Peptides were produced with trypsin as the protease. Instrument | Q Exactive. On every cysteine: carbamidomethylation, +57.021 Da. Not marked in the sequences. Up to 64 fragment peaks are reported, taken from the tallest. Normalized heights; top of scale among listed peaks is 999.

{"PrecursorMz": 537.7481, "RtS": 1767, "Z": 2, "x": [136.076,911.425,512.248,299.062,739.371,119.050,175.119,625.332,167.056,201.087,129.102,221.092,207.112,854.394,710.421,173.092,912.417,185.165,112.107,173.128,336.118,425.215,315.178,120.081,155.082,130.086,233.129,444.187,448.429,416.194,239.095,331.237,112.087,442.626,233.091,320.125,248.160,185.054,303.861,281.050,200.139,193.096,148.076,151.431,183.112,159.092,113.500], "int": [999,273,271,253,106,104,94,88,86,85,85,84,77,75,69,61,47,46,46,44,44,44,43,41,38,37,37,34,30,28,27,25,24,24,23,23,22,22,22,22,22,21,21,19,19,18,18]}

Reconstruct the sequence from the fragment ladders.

Neutral mass 1073.482 Da (precursor m/z 537.7481, 2+).

The y series goes from the C-terminus, and its starting value is water plus a proton (19.018):
y1 175.119: +156.101 = R
y3 425.215: +250.096 = a gap that could be S + Y
y4 512.248: +87.033 = S
y5 625.332: +113.084 = L/I
y6 739.371: +114.039 = N
y7 854.394: +115.023 = D
y8 911.425: +57.031 = G
From the last y ion up to MH+: 163.06 = Y

In the b series, reading runs from the N-terminus and begins at a proton (1.007):
b2 221.092: +220.085 = a gap that could be G + Y
b3 336.118: +115.026 = D

These steps get as far as YGDNLS[gap 250.096]R, leaving the gaps open. Read L as L or I.

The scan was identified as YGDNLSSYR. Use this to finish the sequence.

250.096 = SY (calculated 250.095)
Its calculated mass is 1073.478 Da, and the precursor gives 1073.482.

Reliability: 0.99
Fragment matches: 112.087: imm R-NH3, 136.076: imm Y, 175.119: y1, 193.096: a2, 221.092: b2, 336.118: b3, 425.215: y3, 512.248: y4, 625.332: y5, 739.371: y6, 854.394: y7, 911.425: y8